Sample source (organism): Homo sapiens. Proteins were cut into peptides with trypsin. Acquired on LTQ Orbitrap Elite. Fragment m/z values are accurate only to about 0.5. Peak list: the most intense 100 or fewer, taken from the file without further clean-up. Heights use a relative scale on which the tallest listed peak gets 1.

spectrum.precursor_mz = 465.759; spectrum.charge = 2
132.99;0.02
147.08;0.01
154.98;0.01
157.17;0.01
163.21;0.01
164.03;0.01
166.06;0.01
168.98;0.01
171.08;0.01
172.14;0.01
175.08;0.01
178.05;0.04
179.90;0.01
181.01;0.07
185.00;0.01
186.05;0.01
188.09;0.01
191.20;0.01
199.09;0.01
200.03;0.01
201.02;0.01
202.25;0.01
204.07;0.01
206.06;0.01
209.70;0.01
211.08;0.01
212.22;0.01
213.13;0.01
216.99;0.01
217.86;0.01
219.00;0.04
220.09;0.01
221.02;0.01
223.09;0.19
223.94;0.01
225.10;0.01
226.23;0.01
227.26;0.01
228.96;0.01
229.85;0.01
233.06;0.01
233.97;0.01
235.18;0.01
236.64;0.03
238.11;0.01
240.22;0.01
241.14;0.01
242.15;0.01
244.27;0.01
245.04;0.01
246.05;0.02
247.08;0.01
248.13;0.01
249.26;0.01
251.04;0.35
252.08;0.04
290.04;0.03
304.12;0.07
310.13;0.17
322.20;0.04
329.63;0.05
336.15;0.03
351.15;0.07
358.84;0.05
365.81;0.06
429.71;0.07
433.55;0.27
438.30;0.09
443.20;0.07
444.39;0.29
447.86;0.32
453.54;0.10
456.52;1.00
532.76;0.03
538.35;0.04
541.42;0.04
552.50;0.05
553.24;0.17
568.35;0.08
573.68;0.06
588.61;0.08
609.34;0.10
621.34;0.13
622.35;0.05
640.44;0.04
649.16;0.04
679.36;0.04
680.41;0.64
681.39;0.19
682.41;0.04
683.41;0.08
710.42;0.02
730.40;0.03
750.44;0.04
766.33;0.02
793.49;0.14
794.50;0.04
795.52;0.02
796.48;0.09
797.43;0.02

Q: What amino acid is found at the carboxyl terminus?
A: Residue: arginine (R).

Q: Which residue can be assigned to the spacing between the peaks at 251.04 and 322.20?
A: The residue mass of alanine (A) is 71.04, which matches the gap of 71.16.

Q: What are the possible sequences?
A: HLAAVEER(+6.02)
Posterior probability: 0.99

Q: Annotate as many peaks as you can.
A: y1 181.01; a2 223.09; b2 251.04; b3-H2O 304.12; y2 310.13; b3 322.20; precursor-H2O(2+) 456.52; y4 538.35; y5 609.34; b6 621.34; b6 M+1 622.35; y6 680.41; y6 M+1 681.39; b7 750.44; y7 793.49; y7 M+1 794.50

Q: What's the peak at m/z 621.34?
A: You are looking at b6 at m/z 621.34, which corresponds to the first 6 residues (HLAAVE), charge 1+.